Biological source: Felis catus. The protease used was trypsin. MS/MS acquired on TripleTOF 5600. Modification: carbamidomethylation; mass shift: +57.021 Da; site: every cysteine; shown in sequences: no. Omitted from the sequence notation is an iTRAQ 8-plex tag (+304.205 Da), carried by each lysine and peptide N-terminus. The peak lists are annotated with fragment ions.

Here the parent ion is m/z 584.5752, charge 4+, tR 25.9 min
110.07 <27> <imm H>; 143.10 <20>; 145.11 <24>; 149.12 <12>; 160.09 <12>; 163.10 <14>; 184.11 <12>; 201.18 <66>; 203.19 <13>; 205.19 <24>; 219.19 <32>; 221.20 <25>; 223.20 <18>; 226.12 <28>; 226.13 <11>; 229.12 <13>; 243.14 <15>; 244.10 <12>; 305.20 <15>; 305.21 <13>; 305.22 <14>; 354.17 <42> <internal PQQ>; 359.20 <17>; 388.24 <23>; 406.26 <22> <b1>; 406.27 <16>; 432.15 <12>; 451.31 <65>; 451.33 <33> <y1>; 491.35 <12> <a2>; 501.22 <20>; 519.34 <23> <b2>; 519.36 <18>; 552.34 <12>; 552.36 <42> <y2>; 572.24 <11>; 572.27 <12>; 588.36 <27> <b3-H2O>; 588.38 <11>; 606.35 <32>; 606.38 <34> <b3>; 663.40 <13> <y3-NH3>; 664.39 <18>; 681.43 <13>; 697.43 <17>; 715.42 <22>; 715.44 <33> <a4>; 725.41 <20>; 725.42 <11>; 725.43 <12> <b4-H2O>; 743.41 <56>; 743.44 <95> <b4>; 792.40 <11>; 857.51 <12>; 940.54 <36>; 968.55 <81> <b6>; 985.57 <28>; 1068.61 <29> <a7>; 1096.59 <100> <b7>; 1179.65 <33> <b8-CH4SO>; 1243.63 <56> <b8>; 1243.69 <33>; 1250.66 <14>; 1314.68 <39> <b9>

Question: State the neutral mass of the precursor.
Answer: It comes to 2334.272 Da, via (m/z − 1.00728) × 4.

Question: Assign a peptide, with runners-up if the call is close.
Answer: TLSHPQQM[+15.9949]ALLDQTK
Confidence in the match: 0.99
Also possible: none found

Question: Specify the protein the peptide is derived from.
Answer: Talin 1 (TLN1, A0ABI7X3Y4), residues 1769 to 1783.

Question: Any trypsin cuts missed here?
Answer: No site was missed.

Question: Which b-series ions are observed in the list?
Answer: b1, b2, b3, b4, b6, b7, b8 and b9.

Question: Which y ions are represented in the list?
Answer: y1 and y2.